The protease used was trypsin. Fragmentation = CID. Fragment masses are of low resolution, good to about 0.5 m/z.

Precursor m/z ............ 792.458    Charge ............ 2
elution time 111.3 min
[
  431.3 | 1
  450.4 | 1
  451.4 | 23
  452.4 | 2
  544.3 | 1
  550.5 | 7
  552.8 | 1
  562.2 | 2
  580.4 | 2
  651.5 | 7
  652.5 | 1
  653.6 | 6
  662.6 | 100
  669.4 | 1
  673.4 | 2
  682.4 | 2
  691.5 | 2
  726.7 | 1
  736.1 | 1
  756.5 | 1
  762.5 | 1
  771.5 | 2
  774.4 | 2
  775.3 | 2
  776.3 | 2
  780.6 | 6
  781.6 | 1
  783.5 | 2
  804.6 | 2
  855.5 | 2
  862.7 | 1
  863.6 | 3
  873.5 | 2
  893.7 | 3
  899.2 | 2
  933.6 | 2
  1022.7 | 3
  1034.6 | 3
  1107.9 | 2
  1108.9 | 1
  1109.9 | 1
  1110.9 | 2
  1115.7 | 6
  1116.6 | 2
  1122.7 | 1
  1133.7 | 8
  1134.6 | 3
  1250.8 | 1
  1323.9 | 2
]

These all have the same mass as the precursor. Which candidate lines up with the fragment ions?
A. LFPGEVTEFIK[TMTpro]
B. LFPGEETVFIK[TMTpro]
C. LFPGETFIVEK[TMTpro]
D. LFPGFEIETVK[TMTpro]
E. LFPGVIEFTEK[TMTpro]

D: LFPGFEIETVK[TMTpro].

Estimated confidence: very high, 99%
Peak annotations:
451.4: y1 +K[TMTpro]
550.5: y2 +V
651.5: y3 +T
780.6: y4 +E
893.7: y5 +I
1022.7: y6 +E
662.6: y9^2+ +PGF
691.5: b6
933.6: b8 +IE
1034.6: b9 +T
1133.7: b10 +V
653.6: y9-H2O^2+
673.4: b6-H2O
1115.7: b10-H2O
452.4: y1 isotope
652.5: y3 isotope
781.6: y4 isotope
1116.6: b10-H2O isotope
1134.6: b10 isotope